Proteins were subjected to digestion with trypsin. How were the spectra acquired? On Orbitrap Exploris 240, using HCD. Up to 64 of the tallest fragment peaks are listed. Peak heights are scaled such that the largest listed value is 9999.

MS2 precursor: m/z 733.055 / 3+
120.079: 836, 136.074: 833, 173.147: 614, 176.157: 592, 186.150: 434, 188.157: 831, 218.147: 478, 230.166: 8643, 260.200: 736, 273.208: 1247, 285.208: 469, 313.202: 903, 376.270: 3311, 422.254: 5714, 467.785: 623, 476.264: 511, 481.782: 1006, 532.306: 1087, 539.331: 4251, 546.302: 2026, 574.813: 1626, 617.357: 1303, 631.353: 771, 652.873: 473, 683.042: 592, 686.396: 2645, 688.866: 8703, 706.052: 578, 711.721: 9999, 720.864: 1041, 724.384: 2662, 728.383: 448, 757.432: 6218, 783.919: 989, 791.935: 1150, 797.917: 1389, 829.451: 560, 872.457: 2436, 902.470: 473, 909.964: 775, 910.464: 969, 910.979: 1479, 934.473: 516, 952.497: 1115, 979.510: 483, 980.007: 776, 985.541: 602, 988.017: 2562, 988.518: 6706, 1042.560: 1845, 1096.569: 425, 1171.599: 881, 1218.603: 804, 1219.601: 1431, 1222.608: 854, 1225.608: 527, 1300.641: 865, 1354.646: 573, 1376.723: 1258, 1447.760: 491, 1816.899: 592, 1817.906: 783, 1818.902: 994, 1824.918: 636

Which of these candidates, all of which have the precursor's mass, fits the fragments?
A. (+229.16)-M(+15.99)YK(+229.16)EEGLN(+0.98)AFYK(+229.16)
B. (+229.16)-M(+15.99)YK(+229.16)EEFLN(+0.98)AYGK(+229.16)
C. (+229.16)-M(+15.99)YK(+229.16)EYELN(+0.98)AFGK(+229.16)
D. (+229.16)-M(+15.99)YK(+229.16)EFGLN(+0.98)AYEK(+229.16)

A, (+229.16)-M(+15.99)YK(+229.16)EEGLN(+0.98)AFYK(+229.16). How many b and y ions match? 12 for A, 6 for B, 5 for C and 5 for D.

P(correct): 99%
What each peak is: 376.270 y1 | 539.331 y2 | 686.396 y3 | 757.432 y4 | 872.457 y5 | 985.541 y6 | 1042.560 y7 | 1171.599 y8 | 1300.641 y9 | 829.451 y10^2+ | 910.979 y11^2+ | 720.864 b8^2+ | 902.470 y11-NH3^2+ | 476.264 b2-CH4SO | 1376.723 b8-CH4SO | 1447.760 b9-CH4SO | 711.721 precursor-CH4SO^3+ | 120.079 imm(F) | 136.074 imm(Y) | 230.166 intact tag